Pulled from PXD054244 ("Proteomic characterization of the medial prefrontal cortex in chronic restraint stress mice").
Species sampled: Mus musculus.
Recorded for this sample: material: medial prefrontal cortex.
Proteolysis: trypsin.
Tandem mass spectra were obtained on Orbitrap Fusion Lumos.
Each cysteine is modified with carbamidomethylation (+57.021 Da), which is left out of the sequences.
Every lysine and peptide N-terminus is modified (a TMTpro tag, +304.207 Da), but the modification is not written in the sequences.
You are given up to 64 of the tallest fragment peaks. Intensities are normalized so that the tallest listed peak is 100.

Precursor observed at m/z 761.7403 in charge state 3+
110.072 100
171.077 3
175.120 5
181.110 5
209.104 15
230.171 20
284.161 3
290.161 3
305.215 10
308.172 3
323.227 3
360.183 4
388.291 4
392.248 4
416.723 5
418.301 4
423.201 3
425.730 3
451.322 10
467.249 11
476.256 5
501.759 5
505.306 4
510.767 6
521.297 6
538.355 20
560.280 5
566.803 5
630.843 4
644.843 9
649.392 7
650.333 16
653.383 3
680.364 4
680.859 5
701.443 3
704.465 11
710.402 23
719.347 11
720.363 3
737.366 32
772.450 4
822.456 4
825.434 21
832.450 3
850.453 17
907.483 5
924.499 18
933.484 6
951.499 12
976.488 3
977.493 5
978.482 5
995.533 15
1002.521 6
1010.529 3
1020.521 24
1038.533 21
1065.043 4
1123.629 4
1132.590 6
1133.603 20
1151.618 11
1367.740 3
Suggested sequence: SEESLTSLHAVDGDSK (prob. 99%)
Modifications: only the fixed ones; Elemental formula: C84[13C]14H161N21[15N]4O36; Calculated monoisotopic mass: 2282.1887 Da; Mass error: +4.5 ppm; Share of listed intensity explained: 74%; Cleavages seen: 15 of 15; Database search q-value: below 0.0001; Protein match: Rho GTPase-activating protein 32 (Arhgap32, Q811P8); Taxon: Mus musculus; Order taken from the database: none
Annotated peaks:
mz,ion
451.322,y1 +K
538.355,y2 +S
653.383,y3 +D
710.402,y4 +G
825.434,y5 +D
924.499,y6 +V
995.533,y7 +A
1132.590,y8 +H
566.803,y8^2+
392.248,b1 +S
521.297,b2 +E
650.333,b3 +E
737.366,b4 +S
850.453,b5 +L
951.499,b6 +T
1038.533,b7 +S
1151.618,b8 +L
644.843,b9^2+ +H
680.364,b10^2+ +A
907.483,y6-NH3
832.450,b5-H2O
933.484,b6-H2O
1020.521,b7-H2O
1133.603,b8-H2O
822.456,a5
1123.629,a8
181.110,internal HA-CO
209.104,internal HA
308.172,internal HAV
423.201,internal HAVD
110.072,immonium H
305.215,tag ion
680.859,b10^2+ isotope